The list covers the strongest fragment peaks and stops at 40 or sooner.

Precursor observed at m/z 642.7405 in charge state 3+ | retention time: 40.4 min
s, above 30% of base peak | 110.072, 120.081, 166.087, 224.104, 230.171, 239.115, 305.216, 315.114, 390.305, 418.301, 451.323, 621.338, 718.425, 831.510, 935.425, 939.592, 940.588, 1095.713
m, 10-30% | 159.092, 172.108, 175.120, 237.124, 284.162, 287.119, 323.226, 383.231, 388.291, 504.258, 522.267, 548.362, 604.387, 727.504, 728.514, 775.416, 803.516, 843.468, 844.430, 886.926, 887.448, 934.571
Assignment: (+304.21)-LWNIPDK(+304.21)K(+304.21)
Match probability: 99%
Monoisotopic mass: 1925.1920 Da | Precursor mass error: +4.0 ppm | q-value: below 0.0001 | Source protein: WD repeat-containing protein 44 (Wdr44, Q6NVE8) | Residues: 676-683
Peak assignments: 159.092 (immonium W) | 305.216 (tag ion) | 390.305 (a1) | 418.301 (b1) | 451.323 (y1) | 548.362 (y4^2+) | 604.387 (b2) | 718.425 (b3) | 803.516 (a4) | 831.510 (b4) | 1095.713 (y4)

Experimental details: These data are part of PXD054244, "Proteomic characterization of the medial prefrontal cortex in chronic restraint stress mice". Source organism: Mus musculus. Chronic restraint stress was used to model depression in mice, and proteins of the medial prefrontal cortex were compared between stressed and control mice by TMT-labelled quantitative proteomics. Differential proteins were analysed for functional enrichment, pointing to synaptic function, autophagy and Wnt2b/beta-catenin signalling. The sample: material: medial prefrontal cortex. Protease: trypsin. Instrument for these spectra: Orbitrap Fusion Lumos.